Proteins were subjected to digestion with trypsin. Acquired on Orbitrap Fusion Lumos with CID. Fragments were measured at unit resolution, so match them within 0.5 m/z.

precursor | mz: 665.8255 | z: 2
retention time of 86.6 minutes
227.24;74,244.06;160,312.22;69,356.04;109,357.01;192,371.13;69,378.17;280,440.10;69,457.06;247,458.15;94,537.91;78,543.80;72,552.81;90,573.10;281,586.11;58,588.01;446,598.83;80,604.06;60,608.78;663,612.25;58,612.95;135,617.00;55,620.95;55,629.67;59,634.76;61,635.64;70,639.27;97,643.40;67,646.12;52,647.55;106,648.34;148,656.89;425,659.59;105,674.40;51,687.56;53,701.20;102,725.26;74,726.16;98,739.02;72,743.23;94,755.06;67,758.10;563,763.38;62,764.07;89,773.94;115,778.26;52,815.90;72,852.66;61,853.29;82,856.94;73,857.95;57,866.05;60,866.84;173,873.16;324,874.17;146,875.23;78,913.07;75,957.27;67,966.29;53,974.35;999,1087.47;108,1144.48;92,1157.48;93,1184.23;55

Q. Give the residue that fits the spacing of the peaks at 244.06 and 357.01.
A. The residue matching the gap of 112.95 is leucine or isoleucine (L/I), residue mass 113.08.

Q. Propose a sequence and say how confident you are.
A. WGITDGLMTTVH (near certain, 99%)

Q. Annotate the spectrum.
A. 244.06 is b2 | 356.04 is y3 | 357.01 is b3 | 440.10 is b4-H2O | 457.06 is y4 | 573.10 is b5 | 588.01 is y5 | 612.25 is b6-H2O | 656.89 is precursor-H2O 2+ | 701.20 is y6 | 725.26 is b7-H2O | 743.23 is b7 | 758.10 is y7 | 873.16 is y8 | 957.27 is b9-H2O | 974.35 is y9 | 1087.47 is y10 | 1144.48 is y11 | 1157.48 is b11-H2O

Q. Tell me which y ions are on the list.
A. y3, y4, y5, y6, y7, y8, y9, y10 and y11.

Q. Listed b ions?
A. b2, b3, b5 and b7.